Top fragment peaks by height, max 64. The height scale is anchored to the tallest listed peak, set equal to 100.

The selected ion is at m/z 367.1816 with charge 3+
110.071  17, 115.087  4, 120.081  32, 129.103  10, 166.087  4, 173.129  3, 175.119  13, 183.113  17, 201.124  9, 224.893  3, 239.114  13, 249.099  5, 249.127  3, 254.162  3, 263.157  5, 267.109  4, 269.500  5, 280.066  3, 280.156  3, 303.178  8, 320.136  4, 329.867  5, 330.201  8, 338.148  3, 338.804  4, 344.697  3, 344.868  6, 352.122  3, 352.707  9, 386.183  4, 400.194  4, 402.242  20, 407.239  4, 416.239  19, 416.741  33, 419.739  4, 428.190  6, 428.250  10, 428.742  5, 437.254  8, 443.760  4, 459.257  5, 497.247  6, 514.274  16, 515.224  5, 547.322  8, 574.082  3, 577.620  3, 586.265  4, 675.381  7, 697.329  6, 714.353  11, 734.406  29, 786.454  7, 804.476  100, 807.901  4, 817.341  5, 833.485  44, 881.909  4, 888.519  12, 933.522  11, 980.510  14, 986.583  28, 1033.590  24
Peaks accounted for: 110.07 = immonium H, 120.08 = immonium F, 175.12 = y1, 249.13 = b2, 303.18 = y2, 386.18 = b3, 400.19 = y3-NH3, 497.25 = y4-NH3, 514.27 = y4, 515.22 = b4, 586.27 = b5, 697.33 = y6-NH3, 714.35 = y6
Candidate sequences:
  FTHEAPNQR	secure
PTMs: none
Formula: C47H70N16O15
Mass error: +2.1 ppm
Share of listed intensity explained: 19%
Cleavages seen: 6 of 8
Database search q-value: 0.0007
Protein: tRNA (34-2'-O)-methyltransferase regulator WDR6 (WDR6, Q9NNW5)
Species: Homo sapiens
Neutral mass: 1098.523 Da
Order not shown by the fragments: F1-T2, P6-N7

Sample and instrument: Sample source (organism): Homo sapiens. Recorded for this sample: material: primary tumor tissue (colon); clinical group: colorectal adenocarcinoma; extract: HLA class I peptides (W6/32 immunoprecipitation). The peptides were analyzed without enzymatic digestion. The experiment used Orbitrap Ascend as its mass spectrometer.